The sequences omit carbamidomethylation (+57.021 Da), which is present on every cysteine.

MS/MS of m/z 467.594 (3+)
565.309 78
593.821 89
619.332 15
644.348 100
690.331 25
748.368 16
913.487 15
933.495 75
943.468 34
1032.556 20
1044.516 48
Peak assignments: 619.332 (y5), 748.368 (y6 +E), 933.495 (y8 +GK), 1032.556 (y9 +V), 565.309 (y10++ +P), 593.821 (y11++ +G), 644.348 (y12++ +T), 913.487 (b9)
Likeliest peptide: ITGPVGKEMLMPK
Confidence: 0.50
Alternative assignments: LTGPVGKEMLMPK (0.50)
The I/L forms fit the peaks equally well.
Measured neutral mass: 1399.760 Da

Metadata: Sample: Arabidopsis thaliana. Sample conditions: strain: Col-0; time: 2.5 weeks growth; medium: soil, 16 hour photoperiod. The peptides come from proteins digested with trypsin. Instrument = Q Exactive.